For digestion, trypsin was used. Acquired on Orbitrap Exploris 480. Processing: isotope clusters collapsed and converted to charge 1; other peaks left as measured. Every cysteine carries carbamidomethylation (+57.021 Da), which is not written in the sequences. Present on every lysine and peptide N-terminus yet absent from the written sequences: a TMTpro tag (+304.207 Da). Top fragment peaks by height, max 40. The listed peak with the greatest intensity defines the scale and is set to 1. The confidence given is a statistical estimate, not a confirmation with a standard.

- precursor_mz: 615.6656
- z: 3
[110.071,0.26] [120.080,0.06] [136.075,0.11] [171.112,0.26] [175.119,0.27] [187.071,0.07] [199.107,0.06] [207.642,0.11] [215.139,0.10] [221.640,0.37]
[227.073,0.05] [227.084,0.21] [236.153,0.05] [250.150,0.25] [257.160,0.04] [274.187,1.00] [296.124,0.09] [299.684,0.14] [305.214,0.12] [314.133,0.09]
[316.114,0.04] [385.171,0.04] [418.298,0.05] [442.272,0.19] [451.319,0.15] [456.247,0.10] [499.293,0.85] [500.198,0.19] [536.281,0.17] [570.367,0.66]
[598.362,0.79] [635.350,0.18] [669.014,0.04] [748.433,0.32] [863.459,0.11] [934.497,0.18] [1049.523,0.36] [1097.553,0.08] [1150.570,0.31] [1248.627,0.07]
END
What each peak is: 110.07 (imm H) | 120.08 (imm F) | 171.11 (internal PT-CO) | 175.12 (y1) | 187.07 (internal DA) | 199.11 (internal PT) | 221.64 (b1²⁺) | 250.15 (b2²⁺) | 257.16 (y2-NH3) | 274.19 (y2) | 296.12 (internal PTD-H2O) | 299.68 (b3²⁺) | 305.21 (tag ion) | 314.13 (internal PTD) | 385.17 (internal PTDA) | 442.27 (b1) | 456.25 (b6²⁺) | 499.29 (b2) | 500.20 (internal PTDAD) | 536.28 (y4) | 570.37 (a3) | 598.36 (b3) | 635.35 (y5) | 748.43 (y6) | 863.46 (y7) | 934.50 (y8) | 1049.52 (y9) | 1097.55 (b8) | 1150.57 (y10)
Possible identities:
#1 HGVPTDADLVFDVR: 99%
Modified residues: only the fixed ones
Calculated monoisotopic mass: 1843.9753 Da
Share of listed intensity explained: 89%
Backbone bonds with an ion: 12 of 13
Neutral mass: 1843.975 Da
Order taken from the database: F11-D12